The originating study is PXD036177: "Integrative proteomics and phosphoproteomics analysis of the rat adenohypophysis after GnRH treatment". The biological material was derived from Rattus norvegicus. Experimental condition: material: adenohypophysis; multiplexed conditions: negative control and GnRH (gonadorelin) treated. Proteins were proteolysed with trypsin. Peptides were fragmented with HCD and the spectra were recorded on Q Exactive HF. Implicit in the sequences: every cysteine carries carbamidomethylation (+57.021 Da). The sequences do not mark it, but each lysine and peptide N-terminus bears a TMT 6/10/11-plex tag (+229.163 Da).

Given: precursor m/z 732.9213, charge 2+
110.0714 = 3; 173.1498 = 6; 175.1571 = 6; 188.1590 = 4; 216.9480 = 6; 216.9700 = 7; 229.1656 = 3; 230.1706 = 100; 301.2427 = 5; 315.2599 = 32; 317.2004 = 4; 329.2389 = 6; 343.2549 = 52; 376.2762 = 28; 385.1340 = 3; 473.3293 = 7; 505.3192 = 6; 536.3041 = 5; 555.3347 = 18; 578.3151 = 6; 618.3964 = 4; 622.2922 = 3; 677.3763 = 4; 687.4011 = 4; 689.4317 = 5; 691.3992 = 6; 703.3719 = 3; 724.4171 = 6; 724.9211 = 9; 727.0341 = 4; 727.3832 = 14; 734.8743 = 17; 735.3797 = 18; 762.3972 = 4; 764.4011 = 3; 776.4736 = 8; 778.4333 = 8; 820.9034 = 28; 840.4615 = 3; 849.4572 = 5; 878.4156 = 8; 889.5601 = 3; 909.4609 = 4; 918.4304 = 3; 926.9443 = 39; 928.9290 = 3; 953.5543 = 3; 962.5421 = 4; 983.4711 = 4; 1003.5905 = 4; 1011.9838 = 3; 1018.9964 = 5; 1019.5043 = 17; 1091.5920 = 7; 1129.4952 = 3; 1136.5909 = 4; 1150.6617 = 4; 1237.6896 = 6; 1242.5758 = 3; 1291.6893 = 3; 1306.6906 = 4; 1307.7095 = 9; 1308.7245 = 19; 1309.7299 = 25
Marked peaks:
cleaved tag	230.1706
a1+	301.2427
b1+	329.2389
y1+	376.2762
b4+	687.4011
prec-NH3++	724.4171
prec-NH3++ M+1	724.9211
y4+	778.4333
y5+	909.4609
y7+	1136.5909
Possible identities:
1. VNLMECLK - probable, 90%
PTMs: only the fixed ones
Elemental formula: C58[13C]8H115N13[15N]2O17S2
Matched intensity: 27%
Organism: Rattus norvegicus